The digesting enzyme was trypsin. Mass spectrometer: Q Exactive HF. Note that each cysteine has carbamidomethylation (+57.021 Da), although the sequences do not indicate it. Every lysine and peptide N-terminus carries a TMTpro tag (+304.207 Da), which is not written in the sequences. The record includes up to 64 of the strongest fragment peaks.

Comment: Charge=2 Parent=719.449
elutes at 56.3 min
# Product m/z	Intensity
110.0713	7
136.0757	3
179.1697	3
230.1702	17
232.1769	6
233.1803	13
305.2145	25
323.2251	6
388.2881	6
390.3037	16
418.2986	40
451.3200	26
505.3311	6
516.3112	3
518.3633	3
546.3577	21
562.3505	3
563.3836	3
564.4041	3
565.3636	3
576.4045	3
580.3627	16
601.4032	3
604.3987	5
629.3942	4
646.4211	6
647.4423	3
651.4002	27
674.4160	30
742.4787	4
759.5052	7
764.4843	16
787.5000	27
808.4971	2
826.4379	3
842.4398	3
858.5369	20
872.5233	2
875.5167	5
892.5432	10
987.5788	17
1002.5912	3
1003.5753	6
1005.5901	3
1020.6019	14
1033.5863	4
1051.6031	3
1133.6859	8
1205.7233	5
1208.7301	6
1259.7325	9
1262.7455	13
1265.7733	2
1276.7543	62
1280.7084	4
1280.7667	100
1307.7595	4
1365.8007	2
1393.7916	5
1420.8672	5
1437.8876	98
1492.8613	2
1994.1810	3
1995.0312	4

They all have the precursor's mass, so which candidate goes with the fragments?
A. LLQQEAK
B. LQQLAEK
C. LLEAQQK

Candidate B.

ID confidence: 0.99
Fragment assignments: 305.2145: whole tag | 390.3037: a1 | 418.2986: b1 | 451.3200: y1 | 518.3633: a2 | 546.3577: b2 | 562.3505: y2-H2O | 580.3627: y2 | 646.4211: a3 | 651.4002: y3 | 674.4160: b3 | 759.5052: a4 | 764.4843: y4 | 787.5000: b4 | 858.5369: b5 | 875.5167: y5-NH3 | 892.5432: y5 | 987.5788: b6 | 1002.5912: y6-H2O | 1003.5753: y6-NH3 | 1020.6019: y6 | 1437.8876: prec